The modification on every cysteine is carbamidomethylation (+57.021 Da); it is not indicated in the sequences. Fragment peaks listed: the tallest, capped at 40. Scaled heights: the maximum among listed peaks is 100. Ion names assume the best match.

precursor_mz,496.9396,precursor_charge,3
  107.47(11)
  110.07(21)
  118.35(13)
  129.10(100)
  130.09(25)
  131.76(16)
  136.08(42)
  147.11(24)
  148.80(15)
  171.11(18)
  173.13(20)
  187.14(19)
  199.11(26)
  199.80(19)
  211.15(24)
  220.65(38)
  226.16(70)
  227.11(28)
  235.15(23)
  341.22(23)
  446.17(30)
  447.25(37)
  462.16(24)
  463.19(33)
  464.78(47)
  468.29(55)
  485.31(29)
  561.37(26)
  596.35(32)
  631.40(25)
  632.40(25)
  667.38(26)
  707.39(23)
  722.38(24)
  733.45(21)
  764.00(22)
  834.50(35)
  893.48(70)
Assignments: {"171.11": "y3++", "226.16": "y2-H2O", "235.15": "y4++", "341.22": "y3", "447.25": "y8++", "468.29": "b4", "596.35": "b5", "667.38": "y6", "893.48": "y8"}
Suggested sequence: KEPIQPETPQPKP - likely, 75%

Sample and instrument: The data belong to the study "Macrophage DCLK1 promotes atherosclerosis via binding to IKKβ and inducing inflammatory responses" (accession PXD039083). The biological material was derived from Homo sapiens. The sample: strain: HEK293T; material: cell lysate immunoprecipitate; genotype: Flag-DCLK1 overexpression; extract: co-immunoprecipitation. Proteins were proteolysed with trypsin. MS2 spectra: HCD, acquired on Q Exactive Plus.